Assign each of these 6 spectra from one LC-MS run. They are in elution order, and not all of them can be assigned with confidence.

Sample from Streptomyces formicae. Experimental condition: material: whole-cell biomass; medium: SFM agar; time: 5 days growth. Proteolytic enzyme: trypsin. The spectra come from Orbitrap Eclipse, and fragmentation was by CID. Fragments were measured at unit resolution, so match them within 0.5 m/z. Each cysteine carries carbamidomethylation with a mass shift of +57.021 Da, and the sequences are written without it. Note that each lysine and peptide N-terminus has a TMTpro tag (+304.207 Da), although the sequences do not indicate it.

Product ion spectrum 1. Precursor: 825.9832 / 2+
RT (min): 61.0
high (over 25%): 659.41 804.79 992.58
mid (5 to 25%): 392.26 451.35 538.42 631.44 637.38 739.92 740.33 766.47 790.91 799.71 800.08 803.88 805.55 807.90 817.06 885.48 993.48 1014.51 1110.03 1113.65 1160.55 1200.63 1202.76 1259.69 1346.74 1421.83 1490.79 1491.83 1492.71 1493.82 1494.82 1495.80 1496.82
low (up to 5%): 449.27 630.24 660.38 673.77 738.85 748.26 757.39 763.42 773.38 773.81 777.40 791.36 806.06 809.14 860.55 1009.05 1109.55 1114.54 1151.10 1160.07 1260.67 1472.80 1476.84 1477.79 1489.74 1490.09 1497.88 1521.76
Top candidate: SGPLPEEVSK
Conf.: very high
Theoretical neutral mass: 1649.9485 Da
Identified fragments: 392.26 -> b1 | 449.27 -> b2 | 451.35 -> y1 | 538.42 -> y2 | 631.44 -> a4 | 637.38 -> y3 | 659.41 -> b4 | 660.38 -> b4 M+1 | 766.47 -> y4 | 817.06 -> p-H2O^2 | 885.48 -> b6 | 992.58 -> y6 | 993.48 -> y6 M+1 | 1014.51 -> b7 | 1113.65 -> b8 | 1114.54 -> b8 M+1 | 1200.63 -> b9 | 1202.76 -> y8 | 1259.69 -> y9 | 1260.67 -> y9 M+1

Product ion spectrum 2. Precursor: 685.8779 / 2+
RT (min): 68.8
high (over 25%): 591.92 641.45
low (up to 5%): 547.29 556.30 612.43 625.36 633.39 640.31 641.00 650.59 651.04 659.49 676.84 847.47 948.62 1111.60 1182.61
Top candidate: SIADGVTYAVA
Conf.: high
Theoretical neutral mass: 1369.7414 Da
From protein: Alkaline serine exoprotease A (KY5_1576, A0A291Q560)
Residues: 273-283
Identified fragments: 847.47 -> b6 | 948.62 -> b7 | 1111.60 -> b8 | 1182.61 -> b9

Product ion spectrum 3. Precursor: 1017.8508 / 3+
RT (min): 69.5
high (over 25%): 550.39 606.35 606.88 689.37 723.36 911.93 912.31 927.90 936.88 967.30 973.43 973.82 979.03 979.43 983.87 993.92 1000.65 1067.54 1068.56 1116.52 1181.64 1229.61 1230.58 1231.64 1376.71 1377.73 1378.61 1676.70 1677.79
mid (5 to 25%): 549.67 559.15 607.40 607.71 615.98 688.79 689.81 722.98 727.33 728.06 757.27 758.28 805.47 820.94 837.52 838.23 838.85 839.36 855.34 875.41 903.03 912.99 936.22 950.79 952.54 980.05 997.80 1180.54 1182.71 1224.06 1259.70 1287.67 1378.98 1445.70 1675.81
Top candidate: YTSACQTIGGTSGSPVIDDETGKV
Conf.: high
Theoretical neutral mass: 3050.5363 Da
From protein: Serine protease (KY5_5120, A0A291QF06)
Residues: 191-214
Identified fragments: 550.39 -> y2 | 607.40 -> y3 | 689.37 -> y10^2 | 727.33 -> b4 | 837.52 -> y5 | 838.85 -> b14^2 | 855.34 -> y14^2 | 903.03 -> y16-H2O^2 | 911.93 -> y16^2 | 936.88 -> b16^2 | 952.54 -> y6 | 1067.54 -> y7 | 1068.56 -> y7 M+1 | 1116.52 -> b7 | 1180.54 -> y8 | 1229.61 -> b8 | 1376.71 -> y10 | 1675.81 -> b14

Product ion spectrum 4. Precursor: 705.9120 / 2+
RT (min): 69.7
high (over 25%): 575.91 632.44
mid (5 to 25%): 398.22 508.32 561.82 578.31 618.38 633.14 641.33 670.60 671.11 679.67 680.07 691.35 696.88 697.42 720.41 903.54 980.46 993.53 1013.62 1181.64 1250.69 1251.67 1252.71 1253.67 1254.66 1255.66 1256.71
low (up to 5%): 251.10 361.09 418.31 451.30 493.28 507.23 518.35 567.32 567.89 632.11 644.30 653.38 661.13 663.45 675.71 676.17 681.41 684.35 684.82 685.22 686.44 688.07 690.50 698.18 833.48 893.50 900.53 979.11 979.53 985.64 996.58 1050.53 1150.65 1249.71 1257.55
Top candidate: GRPVWLHIE
Conf.: very high
Theoretical neutral mass: 1409.8104 Da
From protein: glycerophosphodiester phosphodiesterase (KY5_1352c, A0A291Q3N0)
Residues: 194-202
Identified fragments: 398.22 -> y3 | 493.28 -> y4-H2O | 518.35 -> b2 | 575.91 -> b7^2 | 632.44 -> b8^2 | 696.88 -> p-H2O^2 | 893.50 -> y7 | 900.53 -> b5 | 985.64 -> a6 | 996.58 -> b6-NH3 | 1013.62 -> b6 | 1150.65 -> b7

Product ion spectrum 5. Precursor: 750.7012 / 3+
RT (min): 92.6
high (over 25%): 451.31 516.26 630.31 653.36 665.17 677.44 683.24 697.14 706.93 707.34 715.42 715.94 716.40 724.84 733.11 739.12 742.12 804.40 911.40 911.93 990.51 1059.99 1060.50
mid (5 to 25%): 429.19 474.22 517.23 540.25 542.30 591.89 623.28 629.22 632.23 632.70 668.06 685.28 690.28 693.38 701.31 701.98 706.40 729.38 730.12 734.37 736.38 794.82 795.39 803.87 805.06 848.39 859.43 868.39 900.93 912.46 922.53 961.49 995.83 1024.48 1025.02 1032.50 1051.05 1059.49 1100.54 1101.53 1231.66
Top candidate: NLFEYEYELTQSPAGAN
Conf.: low
Identified fragments: 429.19 -> y5 | 516.26 -> y6 | 517.23 -> y6 M+1 | 697.14 -> b8^2 | 803.87 -> b10^2 | 911.93 -> b12^2 | 995.83 -> b14^2 | 1059.99 -> b16^2 | 1100.54 -> b6 | 1101.53 -> b6 M+1

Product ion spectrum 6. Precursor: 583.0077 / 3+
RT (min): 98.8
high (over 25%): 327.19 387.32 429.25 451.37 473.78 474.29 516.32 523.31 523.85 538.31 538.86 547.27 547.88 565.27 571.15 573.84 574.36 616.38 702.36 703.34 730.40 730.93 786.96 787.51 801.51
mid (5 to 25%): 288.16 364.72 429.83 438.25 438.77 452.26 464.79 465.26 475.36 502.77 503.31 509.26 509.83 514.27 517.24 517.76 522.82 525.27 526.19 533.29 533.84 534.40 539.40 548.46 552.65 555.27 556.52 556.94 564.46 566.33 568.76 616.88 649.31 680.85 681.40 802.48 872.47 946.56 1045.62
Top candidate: AVLGTEAVWEVLR
Conf.: high
Theoretical neutral mass: 1746.0001 Da
From protein: Acetylornithine aminotransferase (KY5_0298c, A0A291Q1E7)
Residues: 267-279
Identified fragments: 288.16 -> y2 | 387.32 -> y3 | 438.25 -> b6^2 | 473.78 -> b7^2 | 516.32 -> y4 | 523.31 -> b8^2 | 616.38 -> b9^2 | 680.85 -> b10^2 | 702.36 -> y5 | 703.34 -> y5 M+1 | 730.40 -> b11^2 | 786.96 -> b12^2 | 801.51 -> y6 | 802.48 -> y6 M+1 | 872.47 -> y7 | 946.56 -> b7 | 1045.62 -> b8